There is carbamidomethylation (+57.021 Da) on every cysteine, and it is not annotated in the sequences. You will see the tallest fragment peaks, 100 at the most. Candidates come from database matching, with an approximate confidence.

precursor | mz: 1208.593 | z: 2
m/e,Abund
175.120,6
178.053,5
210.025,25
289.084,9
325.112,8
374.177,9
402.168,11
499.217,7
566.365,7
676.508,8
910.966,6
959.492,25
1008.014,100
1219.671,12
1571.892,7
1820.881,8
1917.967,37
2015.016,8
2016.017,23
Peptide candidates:
#1 [Acetyl]-MDLPPPESSSNPISSFSVAQKR (90%)
Chemical formula: C104H166N28O36S; Intensity explained: 74%; Backbone bonds with an ion: 6 of 21; From protein: Double-stranded RNA-binding domain (DsRBD)-containing protein (A_IG005I10.3, F4JHB3); Residues: 1-22; Precursor neutral mass: 2415.171 Da; Residues whose order the peaks leave open: M1-D2, P6-N11, P12-K21
What each peak is: 175.12 is y1; 289.08 is b2; 374.18 is a3; 402.17 is b3; 499.22 is b4; 910.97 is y17 2+; 959.49 is y18 2+; 1008.01 is y19 2+; 1219.67 is y11; 1820.88 is y17; 1917.97 is y18; 2015.02 is y19

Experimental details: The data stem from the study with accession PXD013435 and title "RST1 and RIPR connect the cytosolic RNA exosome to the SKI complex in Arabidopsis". Sample organism: Arabidopsis thaliana. Cleavage enzyme: trypsin. The instrument in this experiment was Q Exactive.